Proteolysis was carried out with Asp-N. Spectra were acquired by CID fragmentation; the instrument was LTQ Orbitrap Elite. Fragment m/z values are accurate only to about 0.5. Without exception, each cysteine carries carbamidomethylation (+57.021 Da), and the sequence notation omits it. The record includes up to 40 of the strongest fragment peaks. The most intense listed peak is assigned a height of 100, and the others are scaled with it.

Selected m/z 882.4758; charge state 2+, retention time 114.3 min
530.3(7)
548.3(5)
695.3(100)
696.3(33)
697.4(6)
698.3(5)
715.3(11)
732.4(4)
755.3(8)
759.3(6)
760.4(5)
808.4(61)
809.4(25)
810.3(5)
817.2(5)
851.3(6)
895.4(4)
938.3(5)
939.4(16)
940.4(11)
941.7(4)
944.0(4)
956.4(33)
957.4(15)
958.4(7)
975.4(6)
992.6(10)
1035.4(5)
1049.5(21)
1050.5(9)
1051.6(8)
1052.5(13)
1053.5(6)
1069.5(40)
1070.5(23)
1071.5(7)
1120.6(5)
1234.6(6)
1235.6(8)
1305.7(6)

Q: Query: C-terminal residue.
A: It is glutamate (E).

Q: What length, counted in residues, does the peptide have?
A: The peptide has 17 residues.

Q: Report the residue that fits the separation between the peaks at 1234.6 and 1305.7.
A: Difference 71.1, in line with alanine (A) (residue mass 71.0).

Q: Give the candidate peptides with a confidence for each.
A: DVMIANAGIAIPHLSLE (firm, 99%)

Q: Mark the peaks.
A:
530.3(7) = b5
548.3(5) = unassigned
695.3(100) = y6
696.3(33) = y6+i
697.4(6) = unassigned
698.3(5) = unassigned
715.3(11) = b7
732.4(4) = unassigned
755.3(8) = b8-NH3
759.3(6) = unassigned
760.4(5) = unassigned
808.4(61) = y7
809.4(25) = y7+i
810.3(5) = unassigned
817.2(5) = unassigned
851.3(6) = unassigned
895.4(4) = unassigned
938.3(5) = unassigned
939.4(16) = b10-NH3
940.4(11) = b10-NH3+i
941.7(4) = unassigned
944.0(4) = unassigned
956.4(33) = b10
957.4(15) = b10+i
958.4(7) = unassigned
975.4(6) = unassigned
992.6(10) = y9
1035.4(5) = unassigned
1049.5(21) = y10
1050.5(9) = y10+i
1051.6(8) = unassigned
1052.5(13) = b11-NH3
1053.5(6) = b11-NH3+i
1069.5(40) = b11
1070.5(23) = b11+i
1071.5(7) = unassigned
1120.6(5) = y11
1234.6(6) = y12
1235.6(8) = unassigned
1305.7(6) = y13

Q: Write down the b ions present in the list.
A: b5, b7, b10 and b11.

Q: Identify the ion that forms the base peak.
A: At m/z 695.3: y6, corresponding to the last 6 residues (PHLSLE), charge 1+.